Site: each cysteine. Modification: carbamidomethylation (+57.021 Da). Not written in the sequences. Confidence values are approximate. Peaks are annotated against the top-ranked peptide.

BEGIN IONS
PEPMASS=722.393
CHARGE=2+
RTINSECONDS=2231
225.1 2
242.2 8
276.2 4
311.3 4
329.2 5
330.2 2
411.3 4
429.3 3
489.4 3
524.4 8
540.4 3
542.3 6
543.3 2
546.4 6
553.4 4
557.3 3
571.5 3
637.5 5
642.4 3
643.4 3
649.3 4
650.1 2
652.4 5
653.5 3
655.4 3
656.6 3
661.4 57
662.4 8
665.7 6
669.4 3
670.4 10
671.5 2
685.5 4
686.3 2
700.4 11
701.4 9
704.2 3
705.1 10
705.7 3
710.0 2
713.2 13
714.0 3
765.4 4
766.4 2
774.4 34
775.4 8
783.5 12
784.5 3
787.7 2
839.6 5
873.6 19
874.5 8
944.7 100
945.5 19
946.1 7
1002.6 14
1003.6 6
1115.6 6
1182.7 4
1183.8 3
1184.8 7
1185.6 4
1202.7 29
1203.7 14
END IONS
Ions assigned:
m/z 489.4: y4
m/z 546.4: y5 +G
m/z 661.4: y6 +N[Deamidated]
m/z 774.4: y7 +L
m/z 873.6: y8 +V
m/z 1002.6: y9 +E
m/z 1115.6: y10 +L
m/z 1202.7: y11 +S
m/z 242.2: b2 +IQ
m/z 329.2: b3 +S
m/z 571.5: b5 +LE
m/z 670.4: b6 +V
m/z 783.5: b7 +L
m/z 1182.7: b11
m/z 225.1: b2-NH3
m/z 311.3: b3-H2O
m/z 553.4: b5-H2O
m/z 652.4: b6-H2O
m/z 642.4: a6
m/z 713.2: precursor-H2O(2+)
m/z 662.4: y6 M+1
m/z 671.5: b6 M+1
m/z 775.4: y7 M+1
m/z 784.5: b7 M+1
m/z 874.5: y8 M+1
m/z 1003.6: y9 M+1
m/z 1183.8: b11 M+1
m/z 1203.7: y11 M+1
Call: IQSLEVLN[Deamidated]GNISR
Estimated confidence: near certain
Mods: deamidation on N8
Formula: C61H106N18O22
Theoretical neutral mass: 1442.7729 Da
Protein match: C2 domain-containing protein (Tb04.29M18.770, Q583I5)
Residues: 334-346
Species: Trypanosoma brucei
Precursor neutral mass: 1442.771 Da
Order not shown by the fragments: I1-Q2, N10-I11, S12-R13

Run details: Source species: Trypanosoma brucei brucei TREU927. Conditions of this sample: strain: TREU927; material: affinity-purified mitoribosomal small subunit assembly intermediate. Enzymatic digestion was performed using trypsin. The instrument in this experiment was LTQ Orbitrap Elite. Fragments were measured at unit resolution, so match them within 0.5 m/z.